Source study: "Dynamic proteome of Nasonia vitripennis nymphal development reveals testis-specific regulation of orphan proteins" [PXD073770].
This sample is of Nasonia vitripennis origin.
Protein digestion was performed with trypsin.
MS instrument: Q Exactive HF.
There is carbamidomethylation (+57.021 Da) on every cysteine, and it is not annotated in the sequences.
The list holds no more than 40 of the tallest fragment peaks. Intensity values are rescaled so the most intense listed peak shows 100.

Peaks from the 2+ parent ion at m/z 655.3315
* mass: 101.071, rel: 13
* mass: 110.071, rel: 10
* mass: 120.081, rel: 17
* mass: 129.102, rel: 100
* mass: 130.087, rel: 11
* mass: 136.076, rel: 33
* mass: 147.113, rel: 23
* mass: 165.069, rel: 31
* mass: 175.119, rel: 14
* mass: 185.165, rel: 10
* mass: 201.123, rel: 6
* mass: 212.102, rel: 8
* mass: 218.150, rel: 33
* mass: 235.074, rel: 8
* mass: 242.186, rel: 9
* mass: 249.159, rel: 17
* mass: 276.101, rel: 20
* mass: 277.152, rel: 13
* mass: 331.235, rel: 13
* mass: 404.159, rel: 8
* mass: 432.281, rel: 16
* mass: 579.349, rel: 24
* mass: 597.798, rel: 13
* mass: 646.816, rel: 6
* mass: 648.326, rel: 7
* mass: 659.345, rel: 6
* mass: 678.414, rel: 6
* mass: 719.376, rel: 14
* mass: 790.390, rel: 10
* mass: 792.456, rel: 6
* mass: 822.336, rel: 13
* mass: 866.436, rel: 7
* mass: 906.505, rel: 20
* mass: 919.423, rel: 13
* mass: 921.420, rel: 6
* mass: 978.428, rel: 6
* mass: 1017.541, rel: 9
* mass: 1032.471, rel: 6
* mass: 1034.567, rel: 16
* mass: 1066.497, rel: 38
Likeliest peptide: M(ox)QQNNVFTIAK
Confidence: confident
Modifications: oxidation on M1
Elemental formula: C56H92N16O18S
Cleavages seen: 9 of 10
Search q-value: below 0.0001
Neutral mass: 1308.648 Da
Residues whose order the peaks leave open: M1-Q2
Assignments:
immonium Q	101.071
immonium F	120.081
y1-H2O	129.102
y1-NH3	130.087
y1	147.113
y2-NH3	201.123
b2-CH4SO	212.102
y2	218.150
b2	276.101
y3	331.235
b3	404.159
y4	432.281
y5	579.349
prec-NH3++	646.816
y6	678.414
y7	792.456
y8	906.505
y9-NH3	1017.541
y9	1034.567